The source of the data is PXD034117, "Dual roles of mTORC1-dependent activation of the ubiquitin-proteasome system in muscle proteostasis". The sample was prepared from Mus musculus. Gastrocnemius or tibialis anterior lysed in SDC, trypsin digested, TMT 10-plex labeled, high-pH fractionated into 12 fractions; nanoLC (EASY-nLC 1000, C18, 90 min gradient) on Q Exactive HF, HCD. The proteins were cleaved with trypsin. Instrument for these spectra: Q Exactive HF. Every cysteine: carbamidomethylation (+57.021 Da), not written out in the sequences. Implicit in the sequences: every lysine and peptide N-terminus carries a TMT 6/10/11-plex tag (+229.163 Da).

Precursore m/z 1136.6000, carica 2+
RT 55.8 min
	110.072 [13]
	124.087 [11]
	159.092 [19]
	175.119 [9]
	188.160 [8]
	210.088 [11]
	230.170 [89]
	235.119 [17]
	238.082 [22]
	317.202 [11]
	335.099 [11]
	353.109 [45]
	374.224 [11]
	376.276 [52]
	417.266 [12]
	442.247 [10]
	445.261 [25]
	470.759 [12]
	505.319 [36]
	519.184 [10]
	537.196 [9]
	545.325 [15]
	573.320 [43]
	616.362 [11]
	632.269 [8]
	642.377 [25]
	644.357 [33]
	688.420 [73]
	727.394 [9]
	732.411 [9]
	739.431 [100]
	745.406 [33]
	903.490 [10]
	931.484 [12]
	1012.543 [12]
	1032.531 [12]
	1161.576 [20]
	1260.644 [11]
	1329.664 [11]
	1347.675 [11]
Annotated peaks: 376.276 -> y1+ +K, 505.319 -> y2+ +E, 642.377 -> y3+ +H, 739.431 -> y4+ +P, 1012.543 -> y6+ +SW, 317.202 -> b1+ +S, 374.224 -> b2+ +G, 445.261 -> b3+ +A, 573.320 -> b4+ +Q, 644.357 -> b5+ +A, 745.406 -> b6+ +T, 931.484 -> b7+ +W, 1032.531 -> b8+ +T, 1161.576 -> b9+ +E, 1260.644 -> b10+ +V, 1347.675 -> b11+ +S, 727.394 -> b6-H2O+, 1329.664 -> b11-H2O+, 417.266 -> a3+, 545.325 -> a4+, 616.362 -> a5+, 903.490 -> a7+, 235.119 -> internal PH, 110.072 -> imm H, 159.092 -> imm W, 230.170 -> tag ion
Ranked matches:
- SGAQATWTEVSWPHEK 0.99
Calculated monoisotopic mass: 2271.1690 Da; Error: +7.2 ppm; Intensity explained: 72%; Backbone bonds with an ion: 15 of 15; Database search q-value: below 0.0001; Protein match: Hemopexin (Hpx, Q91X72); Location: 385-400; Neutral mass: 2271.185 Da